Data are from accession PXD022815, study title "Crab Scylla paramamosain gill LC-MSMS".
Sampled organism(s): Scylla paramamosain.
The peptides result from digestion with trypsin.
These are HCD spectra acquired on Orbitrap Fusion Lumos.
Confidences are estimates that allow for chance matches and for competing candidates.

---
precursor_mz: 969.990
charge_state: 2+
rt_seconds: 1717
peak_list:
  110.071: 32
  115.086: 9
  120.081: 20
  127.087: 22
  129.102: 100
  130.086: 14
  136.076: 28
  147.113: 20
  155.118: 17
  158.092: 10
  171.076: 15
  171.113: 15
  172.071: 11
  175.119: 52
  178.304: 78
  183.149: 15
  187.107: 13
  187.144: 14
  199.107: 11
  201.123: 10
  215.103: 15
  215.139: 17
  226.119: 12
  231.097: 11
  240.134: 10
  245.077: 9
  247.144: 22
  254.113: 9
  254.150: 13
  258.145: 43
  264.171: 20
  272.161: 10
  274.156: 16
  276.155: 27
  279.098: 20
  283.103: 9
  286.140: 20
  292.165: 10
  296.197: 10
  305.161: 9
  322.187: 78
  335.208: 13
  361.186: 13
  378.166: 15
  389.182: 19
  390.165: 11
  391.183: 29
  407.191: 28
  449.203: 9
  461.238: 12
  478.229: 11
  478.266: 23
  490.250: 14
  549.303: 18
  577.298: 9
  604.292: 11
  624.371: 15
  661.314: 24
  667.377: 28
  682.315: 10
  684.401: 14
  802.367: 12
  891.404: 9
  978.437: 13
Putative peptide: KYDVAVTLASTEGNVDEK (confidence 99%)
Modified residues: none
Share of listed intensity explained: 42%
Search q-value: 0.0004
Observed mass: 1937.965 Da
Order not shown by the fragments: K1-Y2, V4-A5, V6-A9, T11-E12
Identified fragments: y1-H2O+ at 129.102 | y1-NH3+ at 130.086 | imm(Y) at 136.076 | y1+ at 147.113 | int AVT-H2O at 254.150 | y2-H2O+ at 258.145 | a2+ at 264.171 | int AVT at 272.161 | b2-H2O+ at 274.156 | y2+ at 276.155 | int DVA at 286.140 | b2+ at 292.165 | int YDV at 378.166 | b3-H2O+ at 389.182 | b3-NH3+ at 390.165 | y3+ at 391.183 | b3+ at 407.191 | int YDVA at 449.203 | y4+ at 490.250 | a5+ at 549.303 | b5+ at 577.298 | y5+ at 604.292 | y6+ at 661.314 | y8+ at 891.404 | y9+ at 978.437